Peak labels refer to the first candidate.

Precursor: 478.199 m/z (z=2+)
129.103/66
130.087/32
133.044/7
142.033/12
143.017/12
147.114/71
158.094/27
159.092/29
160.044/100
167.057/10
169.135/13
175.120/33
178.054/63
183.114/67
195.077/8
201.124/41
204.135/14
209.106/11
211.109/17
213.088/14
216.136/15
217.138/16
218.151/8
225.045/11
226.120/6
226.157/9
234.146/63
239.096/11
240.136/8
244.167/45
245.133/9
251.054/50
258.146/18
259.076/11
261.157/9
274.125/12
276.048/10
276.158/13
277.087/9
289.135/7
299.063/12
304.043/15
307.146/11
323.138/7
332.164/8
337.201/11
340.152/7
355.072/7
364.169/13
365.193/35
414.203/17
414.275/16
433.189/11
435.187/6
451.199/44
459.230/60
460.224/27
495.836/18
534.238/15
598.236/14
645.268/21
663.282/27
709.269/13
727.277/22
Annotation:
* 129.103 = y1-H2O
* 130.087 = y1-NH3
* 133.044 = Imm-C(cam)
* 147.114 = y1
* 201.124 = a2
* 211.109 = b2-H2O
* 289.135 = y2-H2O
* 307.146 = y2
* 340.152 = b3-H2O
* 364.169 = y3
* 433.189 = y4-H2O
* 451.199 = y4
* 534.238 = y5-CH4SO
* 598.236 = y5
* 663.282 = y6-CH4SO
* 709.269 = y6-H2O
* 727.277 = y6
Assignment: EVEM(+15.99)SGC(+57.02)K
How sure: confident
Elemental formula: C36H62N10O16S2 | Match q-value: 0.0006 | Order not fixed by the main ion series: E1-V2

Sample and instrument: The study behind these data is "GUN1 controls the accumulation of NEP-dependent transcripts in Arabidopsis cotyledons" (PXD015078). Organism of origin: Arabidopsis thaliana. Sample conditions: strain: Col-0; genotype: wild type; material: seedlings (cotyledons); treatment: lincomycin; time: 6 days after sowing; extract: soluble protein fraction. The proteins were cleaved with trypsin. Instrument | Q Exactive.